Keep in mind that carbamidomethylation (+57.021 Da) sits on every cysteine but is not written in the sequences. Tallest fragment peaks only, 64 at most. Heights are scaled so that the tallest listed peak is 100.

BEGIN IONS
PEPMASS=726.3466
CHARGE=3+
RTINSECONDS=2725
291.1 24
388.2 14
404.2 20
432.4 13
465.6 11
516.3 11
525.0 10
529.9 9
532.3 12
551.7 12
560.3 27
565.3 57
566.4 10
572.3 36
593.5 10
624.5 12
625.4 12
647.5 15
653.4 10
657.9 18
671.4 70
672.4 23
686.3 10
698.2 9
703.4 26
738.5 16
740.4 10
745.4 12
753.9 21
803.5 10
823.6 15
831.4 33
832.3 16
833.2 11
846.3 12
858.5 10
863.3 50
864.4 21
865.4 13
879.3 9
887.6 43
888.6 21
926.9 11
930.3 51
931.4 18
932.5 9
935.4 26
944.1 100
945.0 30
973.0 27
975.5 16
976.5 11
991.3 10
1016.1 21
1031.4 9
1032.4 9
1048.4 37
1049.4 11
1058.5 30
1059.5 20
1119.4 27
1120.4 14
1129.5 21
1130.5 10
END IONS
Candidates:
- [+42.0106]-MREIVCVQAGQCGNQIGSK: 99%
Mods: acetylation on the N-terminus
Intensity explained: 69%
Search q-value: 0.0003
Neutral mass: 2176.018 Da
Residues whose order the peaks leave open: M1-I4, G10-Q11, G13-N14, G17-S18
Fragment annotation: 291.1 y3 | 404.2 y4 | 432.4 y8^2 | 525.0 y10^2 | 529.9 b8^2 | 532.3 y5 | 560.3 y11^2 | 565.3 b9^2 | 572.3 b4 | 624.5 y12^2 | 657.9 b11^2 | 671.4 b5 | 672.4 b5+i | 686.3 y7-NH3 | 703.4 y7 | 753.9 y14^2 | 803.5 y15^2 | 823.6 b14^2 | 831.4 b6 | 832.3 b6+i | 846.3 y8-NH3 | 863.3 y8 | 864.4 y8+i | 887.6 b15^2 | 930.3 b7 | 931.4 b7+i | 944.1 b16^2 | 1016.1 b18^2 | 1048.4 y10 | 1049.4 y10+i | 1058.5 b8 | 1059.5 b8+i | 1129.5 b9 | 1130.5 b9+i

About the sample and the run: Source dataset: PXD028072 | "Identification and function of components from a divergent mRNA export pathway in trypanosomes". The sample is from Trypanosoma cruzi Dm28c. Experimental condition: strain: Dm28c; treatment: pull-down bait TcSub2. Proteolytic enzyme: trypsin. The peptides were measured on LTQ Orbitrap XL ETD. Fragment masses are of low resolution, good to about 0.5 m/z.